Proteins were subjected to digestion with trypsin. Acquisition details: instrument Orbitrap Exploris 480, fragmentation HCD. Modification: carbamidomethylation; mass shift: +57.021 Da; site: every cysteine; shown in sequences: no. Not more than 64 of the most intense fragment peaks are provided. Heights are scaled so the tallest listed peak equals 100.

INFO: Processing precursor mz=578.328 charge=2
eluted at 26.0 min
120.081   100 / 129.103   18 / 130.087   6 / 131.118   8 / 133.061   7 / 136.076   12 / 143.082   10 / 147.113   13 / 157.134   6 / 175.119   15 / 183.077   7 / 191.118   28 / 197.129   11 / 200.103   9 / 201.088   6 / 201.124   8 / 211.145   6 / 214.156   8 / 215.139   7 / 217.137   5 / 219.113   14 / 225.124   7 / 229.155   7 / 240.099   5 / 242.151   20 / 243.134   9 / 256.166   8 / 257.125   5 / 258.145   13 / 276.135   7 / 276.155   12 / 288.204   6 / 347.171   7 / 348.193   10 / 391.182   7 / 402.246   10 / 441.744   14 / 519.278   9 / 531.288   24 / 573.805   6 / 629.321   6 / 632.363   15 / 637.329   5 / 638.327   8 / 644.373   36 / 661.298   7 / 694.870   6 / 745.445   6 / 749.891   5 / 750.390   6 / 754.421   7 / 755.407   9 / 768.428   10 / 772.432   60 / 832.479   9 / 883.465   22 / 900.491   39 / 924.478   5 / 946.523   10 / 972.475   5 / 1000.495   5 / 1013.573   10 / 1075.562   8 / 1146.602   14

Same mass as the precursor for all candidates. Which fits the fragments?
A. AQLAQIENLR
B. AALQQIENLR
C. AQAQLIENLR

B - AALQQIENLR. Matching b and y ions: 8 for A, 10 for B and 7 for C.

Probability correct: 99%
Annotation: 143.08 [b2], 175.12 [y1], 256.17 [b3], 288.20 [y2], 402.25 [y3], 441.74 [y7-H2O²⁺], 531.29 [y4], 644.37 [y5], 755.41 [y6-NH3], 772.43 [y6], 883.47 [y7-NH3], 900.49 [y7], 1013.57 [y8]